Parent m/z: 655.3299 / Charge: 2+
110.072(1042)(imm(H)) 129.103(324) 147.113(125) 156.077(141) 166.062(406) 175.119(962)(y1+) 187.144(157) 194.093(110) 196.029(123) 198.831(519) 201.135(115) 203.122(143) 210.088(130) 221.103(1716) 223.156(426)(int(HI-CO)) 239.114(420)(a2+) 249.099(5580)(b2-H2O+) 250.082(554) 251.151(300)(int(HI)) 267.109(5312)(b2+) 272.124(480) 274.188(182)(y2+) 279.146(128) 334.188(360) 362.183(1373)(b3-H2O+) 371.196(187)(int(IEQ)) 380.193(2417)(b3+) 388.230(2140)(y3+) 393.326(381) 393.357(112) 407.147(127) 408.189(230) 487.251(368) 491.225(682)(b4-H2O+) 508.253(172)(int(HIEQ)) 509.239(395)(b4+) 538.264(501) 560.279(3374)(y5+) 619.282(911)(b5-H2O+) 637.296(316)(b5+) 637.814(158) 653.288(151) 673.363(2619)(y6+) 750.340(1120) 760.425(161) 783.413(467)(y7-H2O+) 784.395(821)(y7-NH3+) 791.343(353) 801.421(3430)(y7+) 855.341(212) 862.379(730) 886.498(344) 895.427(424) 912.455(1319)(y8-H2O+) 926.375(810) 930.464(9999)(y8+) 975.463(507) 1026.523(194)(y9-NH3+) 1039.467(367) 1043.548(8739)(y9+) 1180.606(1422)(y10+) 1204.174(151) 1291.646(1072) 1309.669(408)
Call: EHIEQIGDNVR 99%
PTMs: none; Calculated mass: 1308.6422 Da; Protein: Tryptophan--tRNA ligase (trpS, A0A0B7GX31); Residues whose order the peaks leave open: G7-D8

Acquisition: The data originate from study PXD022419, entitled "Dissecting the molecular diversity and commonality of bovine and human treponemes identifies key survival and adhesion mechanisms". The sample: organism: Treponema phagedenis; material: cell pellet. Cleavage enzyme: trypsin. The data come from Q Exactive.